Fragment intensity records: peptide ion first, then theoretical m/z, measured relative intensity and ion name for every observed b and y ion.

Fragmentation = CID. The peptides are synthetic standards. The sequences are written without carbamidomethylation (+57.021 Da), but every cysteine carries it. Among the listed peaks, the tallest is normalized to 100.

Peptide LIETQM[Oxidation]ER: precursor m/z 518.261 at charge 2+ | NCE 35
<peaks>
175.119 <2> y1
227.175 <28> b2
304.162 <5> y2
356.218 <9> b3
405.177 <10> y6^2+
451.197 <9> y3
457.266 <4> b4
461.719 <4> y7^2+
579.255 <10> y4
585.324 <3> b5
680.303 <33> y5
732.360 <3> b6
809.346 <100> y6
861.402 <2> b7
922.430 <1> y7
</peaks>

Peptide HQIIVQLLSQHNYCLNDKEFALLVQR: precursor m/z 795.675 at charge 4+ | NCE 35
<peaks>
266.125 <7> b2
303.178 <2> y2
314.711 <1> y5^2+
360.214 <2> b6^2+
379.209 <3> b3
402.246 <9> y3
416.756 <4> b7^2+
473.298 <2> b8^2+
488.285 <1> y8^2+
492.293 <5> b4
515.330 <16> y4
516.814 <2> b9^2+
525.619 <2> b13^3+
552.332 <13> y9^2+
578.963 <1> b14^3+
580.843 <1> b10^2+
590.307 <1> y14^3+
591.361 <6> b5
609.846 <3> y10^2+
616.658 <2> b15^3+
628.414 <19> y5
649.372 <5> b11^2+
666.867 <4> y11^2+
674.007 <8> y16^3+
693.014 <1> b17^3+
699.451 <19> y6
706.394 <12> b12^2+
716.693 <3> y17^3+
719.420 <14> b6
723.409 <5> y12^2+
735.713 <3> b18^3+
745.704 <7> y18^3+
778.727 <18> b19^3+
783.399 <12> y19^3+
787.926 <21> b13^2+
803.424 <1> y13^2+
821.093 <6> y20^3+
827.750 <3> b20^3+
832.504 <11> b7
846.520 <35> y7
851.429 <7> b21^3+
863.780 <8> y21^3+
867.941 <11> b14^2+
884.956 <13> y14^2+
889.123 <4> b22^3+
896.802 <12> y22^3+
924.483 <15> b15^2+
926.818 <8> b23^3+
934.497 <10> y23^3+
941.978 <19> y15^2+
945.588 <9> b8
959.841 <2> b24^3+
972.192 <100> y24^3+
975.562 <24> y8
981.504 <15> b16^2+
1002.527 <5> b25^3+
1010.507 <18> y16^2+
1014.878 <59> y25^3+
1032.620 <5> b9
1039.018 <26> b17^2+
1074.536 <3> y17^2+
1103.657 <8> y9
1118.052 <28> y18^2+
1160.679 <3> b10
1167.587 <3> b19^2+
1174.594 <9> y19^2+
1218.684 <2> y10
1231.136 <2> y20^2+
1295.166 <3> y21^2+
1332.727 <1> y11
1344.700 <2> y22^2+
1401.242 <4> y23^2+
</peaks>

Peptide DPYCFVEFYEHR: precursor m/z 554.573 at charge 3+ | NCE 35
<peaks>
175.119 <3> y1
213.087 <5> b2
302.646 <5> y4^2+
312.178 <8> y2
376.150 <24> b3
441.220 <22> y3
490.235 <10> y7^2+
536.181 <8> b4
563.769 <31> y8^2+
604.284 <20> y4
643.785 <72> y9^2+
683.249 <7> b5
725.316 <100> y10^2+
744.300 <2> b11^2+
751.352 <15> y5
773.843 <4> y11^2+
782.318 <7> b6
880.395 <10> y6
911.360 <11> b7
979.463 <2> y7
1058.429 <5> b8
1126.532 <1> y8
</peaks>